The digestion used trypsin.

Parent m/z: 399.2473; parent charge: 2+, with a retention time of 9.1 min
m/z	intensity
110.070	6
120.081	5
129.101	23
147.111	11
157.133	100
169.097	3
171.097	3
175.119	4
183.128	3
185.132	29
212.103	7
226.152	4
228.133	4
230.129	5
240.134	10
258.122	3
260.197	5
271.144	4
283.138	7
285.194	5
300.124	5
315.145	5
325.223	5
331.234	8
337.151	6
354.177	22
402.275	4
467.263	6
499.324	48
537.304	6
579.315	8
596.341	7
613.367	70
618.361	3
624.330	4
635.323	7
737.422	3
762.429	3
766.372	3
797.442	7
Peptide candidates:
- AINPAAIK (near certain, 99%)
PTMs: none; Formula: C36H64N10O10; Calculated mass: 796.4807 Da; Cleavages seen: 6 of 7; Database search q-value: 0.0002
Peak labels: [(129.101, "y1-H2O"), (147.111, "y1"), (157.133, "a2"), (169.097, "PA internal"), (185.132, "b2"), (212.103, "NP internal"), (228.133, "IN internal"), (240.134, "PAA internal"), (260.197, "y2"), (331.234, "y3"), (354.177, "NPAA internal"), (402.275, "y4"), (467.263, "b5"), (499.324, "y5"), (596.341, "y6-NH3"), (613.367, "y6")]